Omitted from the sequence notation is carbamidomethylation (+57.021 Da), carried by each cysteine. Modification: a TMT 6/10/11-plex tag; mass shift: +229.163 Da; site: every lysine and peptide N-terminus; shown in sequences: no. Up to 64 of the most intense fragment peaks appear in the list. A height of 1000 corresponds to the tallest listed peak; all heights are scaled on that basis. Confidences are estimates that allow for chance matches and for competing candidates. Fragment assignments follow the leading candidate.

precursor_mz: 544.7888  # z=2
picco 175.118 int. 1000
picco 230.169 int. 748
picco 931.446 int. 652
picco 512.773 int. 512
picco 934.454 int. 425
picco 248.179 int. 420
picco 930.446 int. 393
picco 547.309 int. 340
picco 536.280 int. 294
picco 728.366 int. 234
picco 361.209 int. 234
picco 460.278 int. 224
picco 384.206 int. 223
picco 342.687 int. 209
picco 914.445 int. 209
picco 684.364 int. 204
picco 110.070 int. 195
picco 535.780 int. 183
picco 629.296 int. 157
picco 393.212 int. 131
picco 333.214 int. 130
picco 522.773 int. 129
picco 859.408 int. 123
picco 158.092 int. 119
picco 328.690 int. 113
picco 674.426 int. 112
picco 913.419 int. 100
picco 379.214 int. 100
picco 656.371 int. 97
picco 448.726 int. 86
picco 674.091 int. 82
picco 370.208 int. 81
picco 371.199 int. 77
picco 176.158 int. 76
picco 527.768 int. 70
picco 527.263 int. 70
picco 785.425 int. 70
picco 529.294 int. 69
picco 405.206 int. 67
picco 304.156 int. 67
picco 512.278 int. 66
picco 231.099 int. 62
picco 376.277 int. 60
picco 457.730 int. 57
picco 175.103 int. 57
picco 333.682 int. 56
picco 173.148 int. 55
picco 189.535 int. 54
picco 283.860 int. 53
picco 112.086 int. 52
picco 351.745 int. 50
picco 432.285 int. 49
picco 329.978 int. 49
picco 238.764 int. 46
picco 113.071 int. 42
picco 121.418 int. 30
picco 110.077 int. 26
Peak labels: 110.07 -> imm H; 112.09 -> imm R-17; 158.09 -> y1-17; 175.12 -> y1; 230.17 -> intact tag; 304.16 -> y2; 333.21 -> a1; 333.68 -> b4-18^2; 342.69 -> b4^2; 361.21 -> b1; 384.21 -> b5-18^2; 393.21 -> b5^2; 405.21 -> y3; 432.29 -> a2; 448.73 -> b6-18^2; 457.73 -> b6^2; 460.28 -> b2; 529.29 -> b3-18; 535.78 -> p-18^2; 536.28 -> p-17^2; 547.31 -> b3; 629.30 -> y5; 656.37 -> a4; 684.36 -> b4; 728.37 -> y6; 785.43 -> b5; 914.45 -> b6
Potential peptides:
- MVSHTER, very likely, 95%
Elemental formula: C42[13C]4H78N13[15N]O14S
Precursor mass error: -1.5 ppm
Intensity explained: 57%
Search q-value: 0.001
Precursor neutral mass: 1087.563 Da
Termini: one end was not made by the enzyme
Residues the ladder does not order: none

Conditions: The study covers Homo sapiens and Mus musculus. Sample details: method: TMT isobaric labelling, high pH reversed-phase fractionation, nanoLC-MS/MS DDA; fraction: fraction 7. Enzymatic digestion was performed using trypsin. The spectra were recorded with HCD fragmentation.